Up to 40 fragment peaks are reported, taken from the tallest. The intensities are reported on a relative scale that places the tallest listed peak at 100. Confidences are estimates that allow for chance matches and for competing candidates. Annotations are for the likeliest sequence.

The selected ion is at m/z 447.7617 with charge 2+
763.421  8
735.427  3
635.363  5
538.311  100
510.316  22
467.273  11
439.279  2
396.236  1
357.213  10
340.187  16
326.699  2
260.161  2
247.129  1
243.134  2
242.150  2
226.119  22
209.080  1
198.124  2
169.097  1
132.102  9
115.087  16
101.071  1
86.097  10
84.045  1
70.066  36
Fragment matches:
132.102,y1+
260.161,y3+
357.213,y4+
169.097,b2+
538.311,b5+
635.363,b6+
763.421,b8+
242.150,y3-H2O+
510.316,a5+
735.427,a8+
226.119,internal PAG
467.273,internal NRVP
70.066,Imm-P
86.097,Imm-L/I
Possible sequences: {"PANRVPAGL": "very likely, 90%"}
Intensity explained: 84%

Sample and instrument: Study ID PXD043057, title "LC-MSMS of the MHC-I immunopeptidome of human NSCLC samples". Species of origin: Homo sapiens. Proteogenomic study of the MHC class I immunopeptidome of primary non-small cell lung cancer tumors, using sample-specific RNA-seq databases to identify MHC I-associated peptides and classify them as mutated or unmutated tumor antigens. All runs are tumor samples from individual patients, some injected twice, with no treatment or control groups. Experimental condition: material: lung tumor tissue; clinical group: non-small cell lung carcinoma; extract: MHC class I immunoprecipitation (W6/32), eluted peptides. The experiment did not involve protease digestion of the sample. Mass spectrometer used: orbitrap.